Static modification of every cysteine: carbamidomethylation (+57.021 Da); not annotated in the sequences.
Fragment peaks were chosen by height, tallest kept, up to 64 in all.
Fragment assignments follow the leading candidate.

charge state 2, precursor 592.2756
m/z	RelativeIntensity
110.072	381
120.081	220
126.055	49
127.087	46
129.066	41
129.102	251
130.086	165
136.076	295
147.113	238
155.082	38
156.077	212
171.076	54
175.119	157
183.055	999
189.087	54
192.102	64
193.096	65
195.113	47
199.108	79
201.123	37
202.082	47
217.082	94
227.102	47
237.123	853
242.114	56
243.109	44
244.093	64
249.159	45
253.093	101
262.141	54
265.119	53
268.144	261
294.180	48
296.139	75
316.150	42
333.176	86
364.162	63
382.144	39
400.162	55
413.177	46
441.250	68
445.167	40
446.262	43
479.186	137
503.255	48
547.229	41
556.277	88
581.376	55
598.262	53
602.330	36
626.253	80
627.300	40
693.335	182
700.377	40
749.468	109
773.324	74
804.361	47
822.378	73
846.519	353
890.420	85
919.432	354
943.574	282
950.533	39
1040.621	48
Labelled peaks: 110.07 imm H, 120.08 imm F, 129.10 y(1)-H2O, 130.09 y(1)-NH3, 136.08 imm Y, 147.11 y(1), 237.12 a(2), 265.12 b(2), 294.18 y(2), 364.16 internal-PEH, 400.16 internal-HDF, 441.25 y(3), 479.19 internal-PEHD, 547.23 internal-HDFF, 556.28 y(4), 626.25 internal-PEHDF, 693.34 y(5), 773.32 internal-PEHDFF, 804.36 y(6)-H2O, 822.38 y(6), 919.43 y(7)
Call: TYPEHDFFK
Match probability: 99%
Could also be: -
Error: +1.7 ppm | Share of listed intensity explained: 47% | Bonds covered: 7 of 8 | Observed mass: 1182.537 Da | Stretches of unproven order: T1-Y2

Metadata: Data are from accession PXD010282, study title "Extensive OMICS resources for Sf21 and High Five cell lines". Species listed for the study: Spodoptera frugiperda and Trichoplusia ni. Sample details: strain: Sf21; material: cells; extract: tryptic peptides, high pH reversed-phase prefractionated; method: MaxQuant Andromeda peak list, HCD FTMS. Digestion was done with trypsin. Processing: isotope clusters collapsed and converted to charge 1; other peaks left as measured.